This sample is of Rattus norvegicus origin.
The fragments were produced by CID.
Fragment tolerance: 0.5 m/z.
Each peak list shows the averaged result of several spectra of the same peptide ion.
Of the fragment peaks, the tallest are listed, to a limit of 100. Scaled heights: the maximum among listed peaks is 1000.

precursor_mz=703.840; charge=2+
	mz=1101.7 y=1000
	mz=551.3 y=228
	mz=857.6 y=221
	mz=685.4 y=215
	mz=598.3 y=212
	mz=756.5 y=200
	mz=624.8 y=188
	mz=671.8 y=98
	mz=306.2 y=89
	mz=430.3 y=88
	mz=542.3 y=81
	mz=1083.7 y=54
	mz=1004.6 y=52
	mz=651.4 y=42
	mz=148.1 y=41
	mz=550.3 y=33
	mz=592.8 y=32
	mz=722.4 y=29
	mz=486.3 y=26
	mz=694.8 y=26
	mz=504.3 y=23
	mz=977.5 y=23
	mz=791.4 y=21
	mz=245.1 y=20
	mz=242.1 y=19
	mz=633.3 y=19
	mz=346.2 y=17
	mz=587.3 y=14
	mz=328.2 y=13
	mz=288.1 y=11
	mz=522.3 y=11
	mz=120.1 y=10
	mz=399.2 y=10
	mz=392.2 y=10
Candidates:
1. SAM[+15.9949]PFTASPAPGTR | 99%
PTMs: oxidation on M3
Elemental formula: C60H95N17O20S
Calculated mass: 1405.6660 Da
Intensity explained: 89%
Cleavages seen: 8 of 13
Organism: Rattus norvegicus
Fragment assignments: 1101.7 (y(11)), 551.3 (y(11)^2+), 857.6 (y(9)), 685.4 (y(7)), 598.3 (y(6)), 756.5 (y(8)), 624.8 (y(12)^2+), 306.2 (b(3)), 430.3 (y(4)), 542.3 (y(11)-H2O^2+), 1083.7 (y(11)-H2O), 1004.6 (y(10)), 651.4 (b(6)), 550.3 (b(5)), 722.4 (b(7)), 694.8 (precursor-H2O^2+), 977.5 (b(10)), 791.4 (b(8)-H2O), 633.3 (b(6)-H2O), 120.1 (immonium F)